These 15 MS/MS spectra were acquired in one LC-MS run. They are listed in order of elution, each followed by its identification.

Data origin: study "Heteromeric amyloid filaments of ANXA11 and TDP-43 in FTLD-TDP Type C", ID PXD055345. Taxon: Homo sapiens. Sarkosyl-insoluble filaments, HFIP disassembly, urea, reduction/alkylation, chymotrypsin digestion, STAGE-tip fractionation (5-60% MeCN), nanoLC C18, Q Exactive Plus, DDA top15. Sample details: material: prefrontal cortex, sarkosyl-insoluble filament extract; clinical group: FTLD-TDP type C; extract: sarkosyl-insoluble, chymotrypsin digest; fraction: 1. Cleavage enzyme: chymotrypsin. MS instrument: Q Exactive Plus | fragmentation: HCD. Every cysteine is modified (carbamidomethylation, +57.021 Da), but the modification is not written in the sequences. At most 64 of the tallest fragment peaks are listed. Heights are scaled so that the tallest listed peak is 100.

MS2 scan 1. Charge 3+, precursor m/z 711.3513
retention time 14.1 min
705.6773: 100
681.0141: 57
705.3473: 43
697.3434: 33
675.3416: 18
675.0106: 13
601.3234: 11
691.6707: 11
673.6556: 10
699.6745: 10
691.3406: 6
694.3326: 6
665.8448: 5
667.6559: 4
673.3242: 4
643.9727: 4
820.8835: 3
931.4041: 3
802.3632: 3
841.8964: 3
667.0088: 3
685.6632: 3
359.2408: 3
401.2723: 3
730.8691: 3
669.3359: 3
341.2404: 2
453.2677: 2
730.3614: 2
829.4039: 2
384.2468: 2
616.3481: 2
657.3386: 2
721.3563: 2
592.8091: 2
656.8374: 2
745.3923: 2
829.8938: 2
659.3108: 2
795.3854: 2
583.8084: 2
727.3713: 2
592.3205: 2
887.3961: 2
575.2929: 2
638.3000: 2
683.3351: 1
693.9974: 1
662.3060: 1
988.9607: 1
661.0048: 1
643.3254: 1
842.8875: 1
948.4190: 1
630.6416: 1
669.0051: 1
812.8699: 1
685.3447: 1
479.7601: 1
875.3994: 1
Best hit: RARCEEESRGREGAERAL [fairly confident]
Peak annotations: y3 = 359.2408, y6 = 616.3481, y7 = 745.3923, y9^2+ = 479.7601, y11^2+ = 601.3234, y12^2+ = 665.8448, y13^2+ = 730.3614, b3 = 384.2468, b5 = 673.3242, b6 = 802.3632, b7 = 931.4041, b11^2+ = 694.3326, b15^2+ = 887.3961, y7-H2O = 727.3713, y11-H2O^2+ = 592.3205, y11-NH3^2+ = 592.8091, y12-H2O^2+ = 656.8374, y12-NH3^2+ = 657.3386, y13-H2O^2+ = 721.3563, precursor-H2O^3+ = 705.3473, precursor-NH3^3+ = 705.6773, y13^2+ iso1 = 730.8691

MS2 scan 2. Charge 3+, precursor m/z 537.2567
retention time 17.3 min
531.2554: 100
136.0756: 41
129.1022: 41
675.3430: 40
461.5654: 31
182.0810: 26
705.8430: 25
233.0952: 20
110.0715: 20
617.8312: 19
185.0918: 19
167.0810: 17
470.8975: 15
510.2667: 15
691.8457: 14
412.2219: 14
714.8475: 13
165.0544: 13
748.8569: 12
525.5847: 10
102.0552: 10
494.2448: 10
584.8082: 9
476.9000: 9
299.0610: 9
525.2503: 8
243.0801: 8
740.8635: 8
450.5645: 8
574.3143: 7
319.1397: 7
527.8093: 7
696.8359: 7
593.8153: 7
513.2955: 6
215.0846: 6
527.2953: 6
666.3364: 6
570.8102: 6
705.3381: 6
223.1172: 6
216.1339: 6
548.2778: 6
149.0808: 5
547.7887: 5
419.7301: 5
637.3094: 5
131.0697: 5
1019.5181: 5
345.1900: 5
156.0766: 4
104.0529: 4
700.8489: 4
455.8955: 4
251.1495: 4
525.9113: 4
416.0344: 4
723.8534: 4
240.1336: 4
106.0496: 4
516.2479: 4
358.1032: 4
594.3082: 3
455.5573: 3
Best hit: EMDSKSKDRITHY [confident]
Peak annotations: y1 = 182.0810, y2 = 319.1397, y5^2+ = 345.1900, y8 = 1019.5181, y8^2+ = 510.2667, y9^2+ = 574.3143, y10^2+ = 617.8312, y10^3+ = 412.2219, y11^2+ = 675.3430, y11^3+ = 450.5645, y12^2+ = 740.8635, y12^3+ = 494.2448, b12^2+ = 714.8475, y11-H2O^2+ = 666.3364, b2-H2O = 243.0801, b3-H2O = 358.1032, b11-H2O^2+ = 637.3094, b12-H2O^2+ = 705.8430, a1 = 102.0552, a2 = 233.0952, precursor-H2O^3+ = 531.2554, int. SK = 216.1339, imm M = 104.0529, imm H = 110.0715, imm Y = 136.0756

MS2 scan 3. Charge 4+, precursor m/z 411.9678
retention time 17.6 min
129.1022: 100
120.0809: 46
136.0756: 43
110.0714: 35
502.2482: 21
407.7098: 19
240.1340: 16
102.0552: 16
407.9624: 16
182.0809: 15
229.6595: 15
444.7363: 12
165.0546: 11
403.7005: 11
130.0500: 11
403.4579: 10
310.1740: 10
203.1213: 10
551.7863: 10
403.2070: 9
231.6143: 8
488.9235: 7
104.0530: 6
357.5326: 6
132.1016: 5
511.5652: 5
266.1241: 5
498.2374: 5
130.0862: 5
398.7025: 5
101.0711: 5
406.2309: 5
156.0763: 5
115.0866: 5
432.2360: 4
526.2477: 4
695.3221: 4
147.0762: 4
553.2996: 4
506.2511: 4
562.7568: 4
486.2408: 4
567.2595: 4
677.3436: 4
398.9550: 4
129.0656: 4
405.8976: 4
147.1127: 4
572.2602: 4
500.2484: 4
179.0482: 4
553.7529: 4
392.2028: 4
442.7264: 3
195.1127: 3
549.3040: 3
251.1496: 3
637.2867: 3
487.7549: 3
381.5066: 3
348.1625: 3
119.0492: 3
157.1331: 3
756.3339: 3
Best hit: KKVFEEKTESEKY [confident]
Peak annotations: y1 = 182.0809, y2 = 310.1740, y4 = 526.2477, y6 = 756.3339, y7^2+ = 442.7264, y9^3+ = 381.5066, y12^3+ = 506.2511, b2^2+ = 129.1022, y2-NH3^2+ = 147.0762, y5-H2O = 637.2867, y8-H2O^2+ = 498.2374, y9-H2O^2+ = 562.7568, b9-NH3^2+ = 551.7863, precursor-NH3^4+ = 407.7098, imm E = 102.0552, imm F = 120.0809, imm Y = 136.0756, precursor-NH3^4+ iso1 = 407.9624

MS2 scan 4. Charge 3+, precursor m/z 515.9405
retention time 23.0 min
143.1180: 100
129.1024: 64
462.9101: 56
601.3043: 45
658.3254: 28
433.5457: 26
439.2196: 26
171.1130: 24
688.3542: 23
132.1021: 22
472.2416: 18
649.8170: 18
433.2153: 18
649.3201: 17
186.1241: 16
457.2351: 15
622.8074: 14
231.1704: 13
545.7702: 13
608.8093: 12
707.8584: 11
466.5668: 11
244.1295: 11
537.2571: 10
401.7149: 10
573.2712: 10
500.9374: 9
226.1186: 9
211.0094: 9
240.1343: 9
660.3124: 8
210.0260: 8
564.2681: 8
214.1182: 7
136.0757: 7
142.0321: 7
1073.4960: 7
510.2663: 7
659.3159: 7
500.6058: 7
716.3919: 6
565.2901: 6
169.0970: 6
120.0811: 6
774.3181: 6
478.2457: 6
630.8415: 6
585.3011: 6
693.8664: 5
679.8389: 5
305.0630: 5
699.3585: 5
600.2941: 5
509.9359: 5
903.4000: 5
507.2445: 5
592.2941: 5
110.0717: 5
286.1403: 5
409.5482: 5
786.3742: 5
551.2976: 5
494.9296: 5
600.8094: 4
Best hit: GLDKKGCAGGEKNVL [confident]
Peak annotations: y1 = 132.1021, y2 = 231.1704, y7 = 716.3919, y12^2+ = 630.8415, y13^2+ = 688.3542, b2 = 171.1130, b3 = 286.1403, b11 = 1073.4960, b11^2+ = 537.2571, b12^2+ = 601.3043, b13^2+ = 658.3254, b14^2+ = 707.8584, y13-NH3^2+ = 679.8389, b12-H2O^2+ = 592.2941, b13-H2O^2+ = 649.3201, b13-NH3^2+ = 649.8170, a2 = 143.1180, precursor-H2O^3+ = 509.9359, precursor-NH3^3+ = 510.2663, int. KG = 186.1241, int. NV = 214.1182, int. DK = 244.1295

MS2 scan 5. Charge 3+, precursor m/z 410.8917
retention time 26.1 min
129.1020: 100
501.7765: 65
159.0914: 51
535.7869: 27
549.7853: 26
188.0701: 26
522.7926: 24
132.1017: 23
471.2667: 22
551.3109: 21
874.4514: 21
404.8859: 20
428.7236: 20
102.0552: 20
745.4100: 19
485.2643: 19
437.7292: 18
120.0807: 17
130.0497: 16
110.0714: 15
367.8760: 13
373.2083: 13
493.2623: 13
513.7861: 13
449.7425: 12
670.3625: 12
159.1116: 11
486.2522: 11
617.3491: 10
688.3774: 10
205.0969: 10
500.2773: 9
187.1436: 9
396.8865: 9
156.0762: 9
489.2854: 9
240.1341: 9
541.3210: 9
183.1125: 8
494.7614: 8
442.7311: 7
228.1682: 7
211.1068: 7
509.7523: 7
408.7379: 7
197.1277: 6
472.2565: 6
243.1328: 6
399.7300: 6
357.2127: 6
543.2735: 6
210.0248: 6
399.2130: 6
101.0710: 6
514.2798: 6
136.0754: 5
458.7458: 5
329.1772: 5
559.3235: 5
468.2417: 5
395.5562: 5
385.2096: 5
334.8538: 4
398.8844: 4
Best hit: (ac)-SVKEGAQRKW [confident]
Peak annotations: y1 = 205.0969, y4 = 617.3491, y6 = 745.4100, y6^2+ = 373.2083, y7 = 874.4514, y7^2+ = 437.7292, y8^2+ = 501.7765, y8^3+ = 334.8538, y9^2+ = 551.3109, y9^3+ = 367.8760, b1 = 130.0497, b3 = 357.2127, b4 = 486.2522, b5 = 543.2735, b8^2+ = 449.7425, b9^2+ = 513.7861, y7-H2O^2+ = 428.7236, y8-NH3^2+ = 493.2623, b2-H2O = 211.1068, b4-H2O = 468.2417, a1 = 102.0552, precursor-H2O^3+ = 404.8859, int. VK = 228.1682, imm Q = 101.0710, imm W = 159.0914

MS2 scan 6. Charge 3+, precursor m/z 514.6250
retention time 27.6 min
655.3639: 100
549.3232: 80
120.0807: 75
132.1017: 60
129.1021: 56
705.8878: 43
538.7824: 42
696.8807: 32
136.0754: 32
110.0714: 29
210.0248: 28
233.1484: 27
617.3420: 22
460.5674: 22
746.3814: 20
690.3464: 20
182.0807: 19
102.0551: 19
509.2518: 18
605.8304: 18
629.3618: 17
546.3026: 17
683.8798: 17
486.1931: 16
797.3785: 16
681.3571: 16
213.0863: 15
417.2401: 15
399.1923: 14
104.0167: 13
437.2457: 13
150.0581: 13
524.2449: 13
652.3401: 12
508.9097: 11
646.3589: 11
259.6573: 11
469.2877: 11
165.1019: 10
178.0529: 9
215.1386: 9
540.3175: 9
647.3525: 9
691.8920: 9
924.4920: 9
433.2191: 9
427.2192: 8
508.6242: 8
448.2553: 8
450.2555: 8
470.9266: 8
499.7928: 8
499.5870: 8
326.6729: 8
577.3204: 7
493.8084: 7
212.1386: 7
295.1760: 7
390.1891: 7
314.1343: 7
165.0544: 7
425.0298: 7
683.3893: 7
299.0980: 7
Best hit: VGTKKDLRAQPDTL [fairly confident]
Peak annotations: y1 = 132.1017, y2 = 233.1484, b6 = 629.3618, b10^2+ = 549.3232, b12^2+ = 655.3639, b13^2+ = 705.8878, y2-H2O = 215.1386, y4-H2O = 427.2192, y8-H2O^2+ = 448.2553, b10-H2O^2+ = 540.3175, b12-H2O^2+ = 646.3589, b13-H2O^2+ = 696.8807, a2 = 129.1021, precursor-H2O^3+ = 508.6242, int. PDT = 314.1343, int. LRAQ = 469.2877

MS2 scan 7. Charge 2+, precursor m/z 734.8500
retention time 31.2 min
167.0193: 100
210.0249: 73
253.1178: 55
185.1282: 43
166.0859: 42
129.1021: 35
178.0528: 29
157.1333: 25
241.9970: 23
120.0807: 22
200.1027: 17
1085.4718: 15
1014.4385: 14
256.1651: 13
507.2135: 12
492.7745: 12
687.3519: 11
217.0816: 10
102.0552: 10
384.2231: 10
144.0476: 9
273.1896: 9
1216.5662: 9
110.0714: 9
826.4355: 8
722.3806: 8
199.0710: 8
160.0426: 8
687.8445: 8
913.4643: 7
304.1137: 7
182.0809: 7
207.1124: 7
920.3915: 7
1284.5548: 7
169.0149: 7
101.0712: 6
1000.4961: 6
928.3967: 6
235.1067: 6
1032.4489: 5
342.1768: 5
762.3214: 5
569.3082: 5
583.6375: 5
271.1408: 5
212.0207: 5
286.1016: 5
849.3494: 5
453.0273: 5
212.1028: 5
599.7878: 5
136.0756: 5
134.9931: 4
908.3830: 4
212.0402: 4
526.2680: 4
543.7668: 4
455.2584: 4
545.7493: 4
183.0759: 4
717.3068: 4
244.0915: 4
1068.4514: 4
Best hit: LAAQANKESSSESF [confident]
Peak annotations: y1 = 166.0859, y2 = 253.1178, y9 = 1014.4385, y10 = 1085.4718, y12 = 1284.5548, b2 = 185.1282, b3 = 256.1651, b4 = 384.2231, b5 = 455.2584, b6 = 569.3082, b8 = 826.4355, b9 = 913.4643, b10 = 1000.4961, b12 = 1216.5662, y2-H2O = 235.1067, y10-NH3 = 1068.4514, b12-H2O^2+ = 599.7878, a2 = 157.1333, int. AAQ = 271.1408, int. ESS-H2O = 286.1016, int. ESS = 304.1137, int. AAQA = 342.1768, imm Q = 101.0712, imm E = 102.0552, imm F = 120.0807

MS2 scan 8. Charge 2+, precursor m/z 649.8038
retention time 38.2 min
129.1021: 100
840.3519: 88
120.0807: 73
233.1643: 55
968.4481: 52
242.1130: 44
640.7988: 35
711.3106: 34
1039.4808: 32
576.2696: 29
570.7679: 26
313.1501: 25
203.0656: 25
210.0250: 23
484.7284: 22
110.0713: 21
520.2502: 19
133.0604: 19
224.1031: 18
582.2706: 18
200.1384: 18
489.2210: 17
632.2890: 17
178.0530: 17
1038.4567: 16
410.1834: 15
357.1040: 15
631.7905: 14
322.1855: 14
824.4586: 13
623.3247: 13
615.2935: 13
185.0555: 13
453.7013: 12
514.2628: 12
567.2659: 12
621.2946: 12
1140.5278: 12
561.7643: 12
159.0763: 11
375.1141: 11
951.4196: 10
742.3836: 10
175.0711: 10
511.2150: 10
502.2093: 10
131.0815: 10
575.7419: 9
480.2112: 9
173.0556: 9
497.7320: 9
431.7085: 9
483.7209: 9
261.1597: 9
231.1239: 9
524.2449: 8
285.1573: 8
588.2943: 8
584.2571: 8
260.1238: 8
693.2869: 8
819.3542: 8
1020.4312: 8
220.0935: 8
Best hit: GTTAKEEMERF [confident]
Peak annotations: y2 = 322.1855, y4 = 582.2706, y5 = 711.3106, y6 = 840.3519, y7 = 968.4481, y7^2+ = 484.7284, y8 = 1039.4808, y8^2+ = 520.2502, y9 = 1140.5278, y9^2+ = 570.7679, y10^2+ = 621.2946, b2 = 159.0763, b3 = 260.1238, b6 = 588.2943, b9^2+ = 489.2210, b10^2+ = 567.2659, y7-NH3 = 951.4196, y9-H2O^2+ = 561.7643, b3-H2O = 242.1130, b4-H2O = 313.1501, b9-H2O^2+ = 480.2112, a2 = 131.0815, precursor-H2O^2+ = 640.7988, int. AK = 200.1384, imm F = 120.0807

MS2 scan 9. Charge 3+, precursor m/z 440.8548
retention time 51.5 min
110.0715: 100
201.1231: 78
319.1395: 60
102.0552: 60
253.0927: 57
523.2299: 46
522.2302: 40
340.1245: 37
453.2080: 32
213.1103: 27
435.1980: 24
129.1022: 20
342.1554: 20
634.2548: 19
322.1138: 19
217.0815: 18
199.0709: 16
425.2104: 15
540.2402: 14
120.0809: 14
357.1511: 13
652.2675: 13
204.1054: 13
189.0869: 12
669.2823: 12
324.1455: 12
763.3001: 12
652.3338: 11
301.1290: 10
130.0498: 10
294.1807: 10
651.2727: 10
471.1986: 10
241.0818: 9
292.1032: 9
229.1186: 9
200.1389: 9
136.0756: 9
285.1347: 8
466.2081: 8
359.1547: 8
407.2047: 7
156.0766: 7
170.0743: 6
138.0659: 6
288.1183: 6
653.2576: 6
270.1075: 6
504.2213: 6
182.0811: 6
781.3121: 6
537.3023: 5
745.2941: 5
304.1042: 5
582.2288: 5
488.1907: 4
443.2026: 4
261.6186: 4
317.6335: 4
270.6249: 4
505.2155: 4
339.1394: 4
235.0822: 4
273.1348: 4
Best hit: HDSISEEGFHY [confident]
Peak annotations: y1 = 182.0811, y2 = 319.1395, y3 = 466.2081, y4 = 523.2299, y5 = 652.2675, y6 = 781.3121, b2 = 253.0927, b3 = 340.1245, b4 = 453.2080, b5 = 540.2402, b5^2+ = 270.6249, b6 = 669.2823, y2-H2O = 301.1290, y4-H2O = 505.2155, y5-H2O = 634.2548, y5-H2O^2+ = 317.6335, y6-H2O = 763.3001, b2-H2O = 235.0822, b3-H2O = 322.1138, b4-H2O = 435.1980, b5-H2O = 522.2302, b5-H2O^2+ = 261.6186, b6-H2O = 651.2727, a4 = 425.2104, int. SE-CO = 189.0869, int. SE-H2O = 199.0709, int. SI = 201.1231, int. SE = 217.0815, int. FH = 285.1347, int. GFH = 342.1554, int. EGFH = 471.1986, imm E = 102.0552, imm H = 110.0715, imm F = 120.0809, imm Y = 136.0756

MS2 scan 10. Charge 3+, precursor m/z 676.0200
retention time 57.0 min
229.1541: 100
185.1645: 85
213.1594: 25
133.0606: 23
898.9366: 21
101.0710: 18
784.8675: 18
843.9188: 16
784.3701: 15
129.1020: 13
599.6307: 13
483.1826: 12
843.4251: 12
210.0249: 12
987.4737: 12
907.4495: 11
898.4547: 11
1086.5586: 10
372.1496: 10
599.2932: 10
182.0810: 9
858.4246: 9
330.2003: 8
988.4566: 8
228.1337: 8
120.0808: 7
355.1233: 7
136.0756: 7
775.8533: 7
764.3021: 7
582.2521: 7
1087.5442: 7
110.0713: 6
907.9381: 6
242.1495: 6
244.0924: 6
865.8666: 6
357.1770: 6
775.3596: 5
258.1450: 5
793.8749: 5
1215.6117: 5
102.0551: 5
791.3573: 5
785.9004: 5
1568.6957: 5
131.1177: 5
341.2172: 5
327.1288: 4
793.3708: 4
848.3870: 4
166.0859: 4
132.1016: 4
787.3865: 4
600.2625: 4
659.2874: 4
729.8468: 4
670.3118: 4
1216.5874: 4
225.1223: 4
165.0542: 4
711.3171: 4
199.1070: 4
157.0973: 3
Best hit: LVQDGAQVEAKAKDDQTPL [fairly confident]
Peak annotations: y1 = 132.1016, y2 = 229.1541, y3 = 330.2003, y10 = 1086.5586, y11 = 1215.6117, y15^2+ = 785.9004, y16^2+ = 843.4251, y17^2+ = 907.4495, b2 = 213.1594, b3 = 341.2172, y6-H2O = 670.3118, y17-H2O^2+ = 898.4547, y17-NH3^2+ = 898.9366, a2 = 185.1645, int. TP = 199.1070, int. VQ = 228.1337, int. QD = 244.0924, int. QVE = 357.1770, int. QDGA = 372.1496, imm Q = 101.0710, imm E = 102.0551

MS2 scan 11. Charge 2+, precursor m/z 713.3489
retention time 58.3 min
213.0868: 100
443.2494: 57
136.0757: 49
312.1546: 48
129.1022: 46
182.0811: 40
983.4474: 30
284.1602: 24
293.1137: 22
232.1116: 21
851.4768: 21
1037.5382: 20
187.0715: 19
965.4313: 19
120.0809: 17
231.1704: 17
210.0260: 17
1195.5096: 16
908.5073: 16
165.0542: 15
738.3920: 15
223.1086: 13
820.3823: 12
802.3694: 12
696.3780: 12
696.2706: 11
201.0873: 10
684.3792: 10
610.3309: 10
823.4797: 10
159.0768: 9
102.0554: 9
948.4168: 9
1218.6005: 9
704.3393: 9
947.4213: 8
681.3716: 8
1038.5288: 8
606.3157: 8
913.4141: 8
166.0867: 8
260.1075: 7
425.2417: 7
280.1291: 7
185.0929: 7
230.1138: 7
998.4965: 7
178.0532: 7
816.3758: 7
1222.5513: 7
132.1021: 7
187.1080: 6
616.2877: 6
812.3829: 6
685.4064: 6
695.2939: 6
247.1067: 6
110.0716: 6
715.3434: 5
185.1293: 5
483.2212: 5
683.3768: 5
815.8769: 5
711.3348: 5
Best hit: GNTKSSGTSYPDVL [fairly confident]
Peak annotations: y1 = 132.1021, y2 = 231.1704, y4 = 443.2494, y5 = 606.3157, b9 = 820.3823, b10 = 983.4474, b12 = 1195.5096, y4-H2O = 425.2417, b8-H2O = 715.3434, b9-H2O = 802.3694, b10-H2O = 965.4313, b10-H2O^2+ = 483.2212, precursor-H2O^2+ = 704.3393, int. PDV = 312.1546, imm Y = 136.0757

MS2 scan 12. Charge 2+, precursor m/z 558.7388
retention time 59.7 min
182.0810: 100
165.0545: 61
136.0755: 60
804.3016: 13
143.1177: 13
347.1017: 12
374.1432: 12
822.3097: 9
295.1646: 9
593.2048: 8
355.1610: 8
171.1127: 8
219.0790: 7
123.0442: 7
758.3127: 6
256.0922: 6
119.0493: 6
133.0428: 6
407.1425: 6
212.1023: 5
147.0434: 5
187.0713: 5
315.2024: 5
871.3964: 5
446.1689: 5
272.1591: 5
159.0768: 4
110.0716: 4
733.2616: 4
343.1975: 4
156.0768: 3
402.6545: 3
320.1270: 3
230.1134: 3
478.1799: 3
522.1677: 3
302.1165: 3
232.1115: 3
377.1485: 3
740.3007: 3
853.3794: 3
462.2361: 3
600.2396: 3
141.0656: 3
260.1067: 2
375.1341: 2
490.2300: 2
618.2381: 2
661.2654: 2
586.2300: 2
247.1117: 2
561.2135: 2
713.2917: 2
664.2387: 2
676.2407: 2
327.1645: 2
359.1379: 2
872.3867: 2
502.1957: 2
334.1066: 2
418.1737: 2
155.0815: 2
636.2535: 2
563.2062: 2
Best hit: ADCVM(ox)ATGLY [confident]
Peak annotations: y1 = 182.0810, y2 = 295.1646, b2 = 187.0713, b3 = 347.1017, b4 = 446.1689, b5 = 593.2048, b6 = 664.2387, b8 = 822.3097, b6-CH4SO = 600.2396, b8-CH4SO = 758.3127, b8-H2O = 804.3016, b9-CH4SO = 871.3964, a2 = 159.0768, a4 = 418.1737, int. GL-CO = 143.1177, int. GL = 171.1127, int. ATG-H2O = 212.1023, int. M(ox)A = 219.0790, int. ATG = 230.1134, int. CV-CO = 232.1115, int. VM(ox) = 247.1117, int. CV = 260.1067, int. TGL = 272.1591, int. M(ox)AT-H2O = 302.1165, int. M(ox)AT = 320.1270, int. ATGL = 343.1975, int. DCV = 375.1341, int. M(ox)ATG = 377.1485, int. CVM(ox) = 407.1425, int. CVM(ox)A = 478.1799, int. DCVM(ox) = 522.1677, imm C(cam) = 133.0428, imm Y = 136.0755

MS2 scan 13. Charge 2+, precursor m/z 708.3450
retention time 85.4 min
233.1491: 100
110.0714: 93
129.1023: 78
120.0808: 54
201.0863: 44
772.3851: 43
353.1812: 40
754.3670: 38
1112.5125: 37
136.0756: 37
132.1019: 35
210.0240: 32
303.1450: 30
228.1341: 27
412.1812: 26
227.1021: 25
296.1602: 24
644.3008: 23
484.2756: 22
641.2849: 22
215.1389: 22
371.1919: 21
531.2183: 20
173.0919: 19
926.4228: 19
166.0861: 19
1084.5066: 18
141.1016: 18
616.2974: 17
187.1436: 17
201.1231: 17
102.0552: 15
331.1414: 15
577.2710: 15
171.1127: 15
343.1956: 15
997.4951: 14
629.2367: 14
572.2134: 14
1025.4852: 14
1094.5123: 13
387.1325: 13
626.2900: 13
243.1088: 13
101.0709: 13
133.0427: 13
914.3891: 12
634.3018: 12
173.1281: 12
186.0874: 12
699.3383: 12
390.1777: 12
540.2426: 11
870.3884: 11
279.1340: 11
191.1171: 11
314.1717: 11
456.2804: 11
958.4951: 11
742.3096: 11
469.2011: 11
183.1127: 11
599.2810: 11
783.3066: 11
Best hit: EALGLCPEGQGATL [confident]
Peak annotations: y1 = 132.1019, y2 = 233.1491, y8 = 772.3851, b2 = 201.0863, b3 = 314.1717, b4 = 371.1919, b5 = 484.2756, b6 = 644.3008, b8 = 870.3884, b11 = 1112.5125, y2-H2O = 215.1389, y4-H2O = 343.1956, y8-H2O = 754.3670, y9-H2O = 914.3891, y11-H2O = 1084.5066, b3-H2O = 296.1602, b4-H2O = 353.1812, b6-H2O = 626.2900, a1 = 102.0552, a2 = 173.0919, a5 = 456.2804, precursor-H2O^2+ = 699.3383, int. LG = 171.1127, int. GQ = 186.0874, int. PE = 227.1021, int. GQG = 243.1088, int. GLC = 331.1414, int. CPE = 387.1325, int. PEGQ = 412.1812, int. PEGQG = 469.2011, int. PEGQGA = 540.2426, imm Q = 101.0709, imm C(cam) = 133.0427

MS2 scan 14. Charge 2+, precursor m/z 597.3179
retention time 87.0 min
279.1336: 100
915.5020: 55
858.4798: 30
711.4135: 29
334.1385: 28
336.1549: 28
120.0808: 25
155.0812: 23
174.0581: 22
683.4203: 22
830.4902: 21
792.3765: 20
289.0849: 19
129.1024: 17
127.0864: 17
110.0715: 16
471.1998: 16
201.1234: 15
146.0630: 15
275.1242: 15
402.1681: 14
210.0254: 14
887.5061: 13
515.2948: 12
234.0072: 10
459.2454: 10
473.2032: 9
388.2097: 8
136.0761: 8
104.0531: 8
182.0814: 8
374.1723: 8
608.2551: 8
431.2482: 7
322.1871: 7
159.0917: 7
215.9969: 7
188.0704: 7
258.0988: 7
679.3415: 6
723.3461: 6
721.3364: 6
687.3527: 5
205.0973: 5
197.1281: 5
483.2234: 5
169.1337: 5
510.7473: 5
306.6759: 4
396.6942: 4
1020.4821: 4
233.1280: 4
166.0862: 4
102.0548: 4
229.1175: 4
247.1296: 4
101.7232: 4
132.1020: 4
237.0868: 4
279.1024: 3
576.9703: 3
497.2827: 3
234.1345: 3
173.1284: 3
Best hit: SRGLTPVFGPY [confident]
Peak annotations: y1 = 182.0814, y2 = 279.1336, y3 = 336.1549, y4 = 483.2234, y6 = 679.3415, b5 = 515.2948, b6^2+ = 306.6759, b7 = 711.4135, b8 = 858.4798, b9 = 915.5020, b5-H2O = 497.2827, a7 = 683.4203, a8 = 830.4902, a9 = 887.5061, imm F = 120.0808, imm Y = 136.0761

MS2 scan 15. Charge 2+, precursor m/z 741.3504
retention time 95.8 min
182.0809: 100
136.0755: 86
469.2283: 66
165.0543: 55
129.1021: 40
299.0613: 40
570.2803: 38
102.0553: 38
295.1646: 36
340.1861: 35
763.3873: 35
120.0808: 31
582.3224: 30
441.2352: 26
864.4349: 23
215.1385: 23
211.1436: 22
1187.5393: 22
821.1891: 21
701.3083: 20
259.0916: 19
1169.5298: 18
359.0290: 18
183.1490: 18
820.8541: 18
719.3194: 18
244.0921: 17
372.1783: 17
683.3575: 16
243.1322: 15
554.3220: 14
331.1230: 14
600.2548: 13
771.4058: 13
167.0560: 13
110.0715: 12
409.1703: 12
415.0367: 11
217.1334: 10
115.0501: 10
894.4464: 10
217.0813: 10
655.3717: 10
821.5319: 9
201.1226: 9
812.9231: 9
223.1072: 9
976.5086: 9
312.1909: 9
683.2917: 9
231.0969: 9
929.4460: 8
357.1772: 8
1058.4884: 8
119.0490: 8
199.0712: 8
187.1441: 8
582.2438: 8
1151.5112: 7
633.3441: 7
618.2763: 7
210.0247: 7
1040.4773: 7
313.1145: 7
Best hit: GGESSSITPLEELY [confident]
Peak annotations: y1 = 182.0809, y2 = 295.1646, y6 = 763.3873, y7 = 864.4349, b2 = 115.0501, b3 = 244.0921, b4 = 331.1230, b7 = 618.2763, b8 = 719.3194, b10 = 929.4460, b11 = 1058.4884, b12 = 1187.5393, b4-H2O = 313.1145, b7-H2O = 600.2548, b8-H2O = 701.3083, b11-H2O = 1040.4773, b12-H2O = 1169.5298, int. ITP = 312.1909, int. PLE = 340.1861, int. LEE = 372.1783, int. TPLE = 441.2352, int. PLEE = 469.2283, imm E = 102.0553, imm Y = 136.0755